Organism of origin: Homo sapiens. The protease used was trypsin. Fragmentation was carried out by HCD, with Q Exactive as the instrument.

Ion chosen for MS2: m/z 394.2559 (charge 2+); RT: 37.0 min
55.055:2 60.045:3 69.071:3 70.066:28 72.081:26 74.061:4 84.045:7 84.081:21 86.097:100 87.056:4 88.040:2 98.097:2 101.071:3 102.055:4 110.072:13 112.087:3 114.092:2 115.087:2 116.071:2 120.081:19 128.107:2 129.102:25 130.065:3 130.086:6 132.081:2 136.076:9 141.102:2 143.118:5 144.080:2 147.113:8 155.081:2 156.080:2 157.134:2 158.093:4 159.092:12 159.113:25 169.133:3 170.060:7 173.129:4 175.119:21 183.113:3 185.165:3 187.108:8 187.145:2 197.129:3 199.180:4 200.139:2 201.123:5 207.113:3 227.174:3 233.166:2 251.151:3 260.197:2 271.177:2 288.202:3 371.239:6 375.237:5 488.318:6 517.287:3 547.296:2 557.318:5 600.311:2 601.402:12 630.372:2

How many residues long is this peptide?
It contains 7 residues.

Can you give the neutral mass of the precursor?
From (m/z − 1.00728) × 2 we get 786.497 Da.

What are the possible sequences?
SVLLSLR, probable, 85% or SVILSLR, unlikely, 10%
The I/L forms fit the peaks equally well.

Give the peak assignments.
60.045 -> a1, 72.081 -> Imm-V, 86.097 -> Imm-L/I, 112.087 -> Imm-R-17, 158.093 -> y1-17, 159.113 -> a2, 173.129 -> int. LS-28, 175.119 -> y1, 183.113 -> int. LS-18, 187.108 -> b2, 199.180 -> int. LL-28, 201.123 -> int. LS, 227.174 -> int. LL, 271.177 -> y2-17, 288.202 -> y2, 375.237 -> y3, 488.318 -> y4, 601.402 -> y5

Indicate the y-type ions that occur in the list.
y1, y2, y3, y4 and y5.

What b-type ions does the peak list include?
b2.